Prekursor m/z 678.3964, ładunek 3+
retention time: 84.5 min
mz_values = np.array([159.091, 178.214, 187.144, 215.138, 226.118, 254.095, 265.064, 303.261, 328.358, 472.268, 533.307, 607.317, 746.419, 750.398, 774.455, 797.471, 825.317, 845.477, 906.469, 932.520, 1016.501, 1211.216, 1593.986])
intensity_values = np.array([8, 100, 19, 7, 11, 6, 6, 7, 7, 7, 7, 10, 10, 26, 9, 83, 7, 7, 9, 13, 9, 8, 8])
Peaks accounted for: y5 at 746.419 | y6 +V at 845.477 | y7 +S at 932.520 | y13++ at 797.471 | b2 +TI at 215.138 | a2 at 187.144 | PQPPI internal at 533.307
Call: TIPQPPILQLSVEK[+114.0429]LSR
Confidence in the match: good
Modified residues: a diglycine remnant of ubiquitin on K14; Monoisotopic mass: 2032.1681 Da; Precursor error: -0.3 ppm; Matched intensity: 38%; Protein match: Protein transport protein Sec24A (SEC24A, O95486); Position in protein: 964-980; Residues the ladder does not order: T1-I2, P3-Q4, P5-L10, E13-R17

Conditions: Species sampled: Homo sapiens. HEK293T lysates trypsin-digested; K-ε-GG ubiquitin remnant peptides enriched (PTMScan kit); EASY-nLC 1200 C18 120-min gradient; Orbitrap Fusion Lumos DDA, HCD 30%. Experimental condition: strain: HEK293T; material: cells; genotype: mysterin RING finger mutant (H4014N) overexpression; extract: K-ε-GG ubiquitin remnant peptide enrichment. Peptides were produced with trypsin as the protease. The instrument in this experiment was Orbitrap Fusion Lumos; ions were fragmented by HCD.